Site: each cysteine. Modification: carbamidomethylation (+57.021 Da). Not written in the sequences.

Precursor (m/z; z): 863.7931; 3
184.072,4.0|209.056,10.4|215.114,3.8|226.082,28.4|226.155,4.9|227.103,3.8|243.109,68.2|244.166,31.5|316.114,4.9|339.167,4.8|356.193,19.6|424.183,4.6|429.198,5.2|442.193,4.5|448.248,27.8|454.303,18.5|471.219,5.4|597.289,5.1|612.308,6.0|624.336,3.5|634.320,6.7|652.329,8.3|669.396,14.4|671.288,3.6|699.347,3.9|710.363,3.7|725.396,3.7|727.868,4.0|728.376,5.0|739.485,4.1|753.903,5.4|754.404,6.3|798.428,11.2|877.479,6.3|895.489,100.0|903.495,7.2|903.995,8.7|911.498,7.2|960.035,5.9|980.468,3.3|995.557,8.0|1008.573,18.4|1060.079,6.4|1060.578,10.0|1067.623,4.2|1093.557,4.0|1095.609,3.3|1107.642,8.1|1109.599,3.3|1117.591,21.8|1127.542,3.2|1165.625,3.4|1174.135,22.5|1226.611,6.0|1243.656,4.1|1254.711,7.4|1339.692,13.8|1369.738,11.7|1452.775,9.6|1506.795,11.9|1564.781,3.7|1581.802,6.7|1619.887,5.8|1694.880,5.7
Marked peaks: y2 (244.166), y4 (454.303), y7 (669.396), y9 (895.489), y9++ (448.248), y10 (1008.573), y11 (1107.642), y12 (1254.711), y13 (1369.738), y14 (1506.795), y14++ (753.903), y15 (1619.887), y17++ (903.495), y18++ (960.035), y19++ (995.557), y20++ (1060.079), y21++ (1117.591), y22++ (1174.135), b2 (243.109), b3 (356.193), b4 (471.219), b14 (1581.802), b15 (1694.880), y2-H2O (226.155), y9-H2O (877.479), y22-NH3++ (1165.625), b2-NH3 (226.082), b3-NH3 (339.167), a2 (215.114), internal PE (227.103), internal DEA (316.114), internal LDEA (429.198), internal PEGGT (442.193), y14++ isotope (754.404), y17++ isotope (903.995), y20++ isotope (1060.578)
Rank 1: NQLDEAISVLHDFVIPEGGTPLPK (99%)
Modified residues: none
Monoisotopic mass: 2588.3486 Da
Precursor error: +3.4 ppm
Cleavages seen: 16 of 23
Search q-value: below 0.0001
Source protein: Alpha/beta hydrolase (GPY51_18840, A0A6L9JT60)
Protein's organism: Photorhabdus laumondii
Measured neutral mass: 2588.357 Da
Residues whose order the peaks leave open: N1-Q2, S8-V9, P16-E17, G18-T20, P21-L22, P23-K24

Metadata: Taxonomy: Photorhabdus laumondii. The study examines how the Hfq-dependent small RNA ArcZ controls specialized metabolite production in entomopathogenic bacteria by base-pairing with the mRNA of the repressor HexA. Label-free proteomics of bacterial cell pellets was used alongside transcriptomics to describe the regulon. Protease used: trypsin. Acquired on Q Exactive.